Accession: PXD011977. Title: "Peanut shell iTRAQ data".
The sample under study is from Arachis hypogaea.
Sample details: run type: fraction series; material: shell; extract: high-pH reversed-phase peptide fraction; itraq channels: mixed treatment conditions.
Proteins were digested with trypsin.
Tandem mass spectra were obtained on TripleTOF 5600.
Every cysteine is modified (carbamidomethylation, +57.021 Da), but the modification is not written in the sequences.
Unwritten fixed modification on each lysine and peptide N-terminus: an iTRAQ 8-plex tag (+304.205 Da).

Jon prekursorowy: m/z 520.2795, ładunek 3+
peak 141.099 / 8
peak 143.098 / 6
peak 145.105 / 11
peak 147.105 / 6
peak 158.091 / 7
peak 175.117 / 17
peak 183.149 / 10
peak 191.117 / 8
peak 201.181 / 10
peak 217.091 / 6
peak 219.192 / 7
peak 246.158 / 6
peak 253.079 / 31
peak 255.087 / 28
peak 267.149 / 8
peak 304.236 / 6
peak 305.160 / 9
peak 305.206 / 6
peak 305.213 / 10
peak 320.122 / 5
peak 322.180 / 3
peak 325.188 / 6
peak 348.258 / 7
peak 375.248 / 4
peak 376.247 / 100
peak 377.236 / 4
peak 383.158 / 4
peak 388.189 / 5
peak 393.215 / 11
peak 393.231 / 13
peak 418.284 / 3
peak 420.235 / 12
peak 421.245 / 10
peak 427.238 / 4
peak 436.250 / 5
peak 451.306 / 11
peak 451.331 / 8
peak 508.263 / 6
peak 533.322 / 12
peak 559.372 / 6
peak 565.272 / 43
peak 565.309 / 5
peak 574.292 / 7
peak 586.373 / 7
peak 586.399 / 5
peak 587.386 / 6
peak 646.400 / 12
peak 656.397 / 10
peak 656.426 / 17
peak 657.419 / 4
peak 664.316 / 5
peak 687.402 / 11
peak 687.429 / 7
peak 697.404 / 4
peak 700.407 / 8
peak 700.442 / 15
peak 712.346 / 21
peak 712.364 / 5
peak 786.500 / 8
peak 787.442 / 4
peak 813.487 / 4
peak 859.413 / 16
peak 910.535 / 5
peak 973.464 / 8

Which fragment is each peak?
y1 175.117, y3 393.231, y5 565.272, y6 712.346, y7 859.413, y8 973.464, b1 376.247, b4 700.442, y1-NH3 158.091, y2-NH3 305.160, a1 348.258, int(PLN) 325.188, cleaved tag 305.213

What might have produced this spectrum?
APLNFFGN[+0.9840]AFR 98%